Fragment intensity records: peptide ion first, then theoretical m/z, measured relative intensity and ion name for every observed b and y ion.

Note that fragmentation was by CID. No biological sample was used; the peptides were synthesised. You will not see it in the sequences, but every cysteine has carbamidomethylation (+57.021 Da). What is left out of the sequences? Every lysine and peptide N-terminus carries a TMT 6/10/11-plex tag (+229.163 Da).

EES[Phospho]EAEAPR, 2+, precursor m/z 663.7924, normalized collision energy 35
272.1717 37 y2
336.6692 1 y6^2
343.2088 100 y3
359.2128 16 b1
420.1684 2 y7^2
472.2514 32 y4
484.6897 5 y8^2
488.2554 30 b2
543.2885 60 y5
655.2538 43 b3
672.3311 38 y6
784.2963 10 b4
839.3295 12 y7
855.3334 21 b5
968.3721 2 y8
984.3760 79 b6
1055.4132 42 b7
1152.4659 1 b8

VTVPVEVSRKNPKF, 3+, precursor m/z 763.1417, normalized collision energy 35
329.2386 13 b1
430.2863 18 b2
523.3442 2 y2
529.3547 21 b3
546.3525 4 y5^2
598.8636 5 b9^2
620.3969 17 y3
624.4031 3 y6^2
626.4075 1 b4
667.9191 3 y7^2
717.4533 55 y8^2
725.4759 4 b5
734.4398 9 y4
777.4926 3 b10^2
781.9746 3 y9^2
831.5088 2 y10^2
834.5141 20 b11^2
854.5185 14 b6
880.0352 100 y11^2
883.0405 2 b12^2
929.5694 21 y12^2
953.5869 3 b7
980.0932 89 y13^2
1040.6189 2 b8
1091.6978 5 y5
1196.7201 1 b9
1334.8309 1 y7
1759.0631 1 y11

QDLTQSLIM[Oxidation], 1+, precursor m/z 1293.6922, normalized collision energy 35
473.2557 37 b2
586.3398 21 b3
687.3875 26 b4
815.4460 47 b5
902.4781 47 b6
1015.5621 67 b7
1128.6462 100 b8

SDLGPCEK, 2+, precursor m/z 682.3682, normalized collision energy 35
317.2022 8 b1
376.2757 23 y1
432.2292 100 b2
505.3183 9 y2
545.3132 29 b3
602.3347 33 b4
665.3490 10 y3
699.3875 2 b5
762.4017 36 y4
819.4232 55 y5
859.4181 4 b6
932.5073 93 y6
988.4607 22 b7
1047.5342 13 y7

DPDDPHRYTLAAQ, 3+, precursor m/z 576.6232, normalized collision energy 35
218.1135 3 y2
289.1506 1 y3
345.1971 5 b1
480.2565 3 y8^2
528.7829 100 y9^2
557.2769 6 b3
586.2964 3 y10^2
613.2936 1 b8^2
663.8174 3 b9^2
672.3038 83 b4
692.3362 3 y12^2
720.3595 6 b10^2
755.8781 18 b11^2
769.3566 1 b5
791.3966 31 b12^2
822.4468 2 y7

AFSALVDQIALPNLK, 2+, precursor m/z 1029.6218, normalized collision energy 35
301.2073 1 b1
376.2757 7 y1
448.2757 4 b2
489.3598 6 y2
535.3077 7 b3
603.4027 3 y3
606.3448 16 b4
700.4555 100 y4
719.4290 25 b5
813.5396 22 y5
818.4974 22 b6
884.5767 32 y6
933.5243 44 b7
997.6607 11 y7
1061.5829 21 b8
1125.7194 18 y8
1174.6670 27 b9
1240.7462 17 y9
1245.7041 38 b10
1339.8147 9 y10
1358.7881 41 b11
1452.8987 3 y11
1523.9358 2 y12
1610.9679 2 y13
1682.9679 2 b14
1758.0363 1 y14

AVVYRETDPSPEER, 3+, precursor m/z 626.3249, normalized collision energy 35
304.1616 6 y2
409.7579 1 b5^2
499.3441 1 b3
582.3165 100 b8^2
674.3589 2 b10^2
714.3417 41 y6
787.4066 17 b12^2
788.8837 2 y13^2
851.9279 4 b13^2

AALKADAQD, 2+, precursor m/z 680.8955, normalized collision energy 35
301.2073 3 b1
372.2444 3 b2
421.7968 6 b4^2
457.3154 4 b5^2
485.3285 3 b3
514.8289 100 b6^2
550.3474 10 b7^2
614.3767 29 b8^2
842.5864 1 b4
876.4624 4 y6
989.5465 3 y7
1028.6505 1 b6
1060.5836 5 y8
1099.6876 2 b7

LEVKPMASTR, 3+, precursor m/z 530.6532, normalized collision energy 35
175.1190 15 y1
276.1666 2 y2
331.6682 2 y6^2
343.2543 10 b1
363.1987 2 y3
434.2358 5 y4
464.8152 100 b4^2
472.2969 31 b2
510.2971 21 y7^2
513.3416 15 b5^2
559.8313 52 y8^2
565.2762 13 y5
571.3653 7 b3
578.8619 38 b6^2
614.3804 50 b7^2
624.3526 40 y9^2
657.8964 49 b8^2
662.3290 36 y6
708.4203 64 b9^2
928.6232 2 b4
1019.5869 1 y7

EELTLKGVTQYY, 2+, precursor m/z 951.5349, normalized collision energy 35
345.1445 1 y2
359.2128 6 b1
488.2554 15 b2
574.2507 1 y4
586.8682 23 b6^2
601.3395 10 b3
615.3789 21 b7^2
651.3688 17 y9^2
664.9131 41 b8^2
702.3871 12 b4
715.4370 21 b9^2
779.4662 100 b10^2
815.4712 9 b5
860.9979 85 b11^2
1087.5985 16 y7
1172.7291 15 b6
1200.6826 9 y8
1229.7506 5 b7
1301.7302 11 y9
1328.8190 12 b8
1414.8143 8 y10
1429.8667 4 b9
1543.8569 5 y11

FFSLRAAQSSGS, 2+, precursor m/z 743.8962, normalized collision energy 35
377.2386 7 b1
476.2843 2 b6^2
511.8029 3 b7^2
524.3070 5 b2
575.8322 10 b8^2
611.3391 6 b3
619.3481 11 b9^2
662.8642 13 b10^2
691.3749 100 b11^2
724.4232 3 b4
763.3693 3 y8
876.4534 3 y9
880.5242 3 b5
951.5613 1 b6
963.4854 9 y10
1022.5984 3 b7
1110.5538 17 y11
1150.6571 2 b8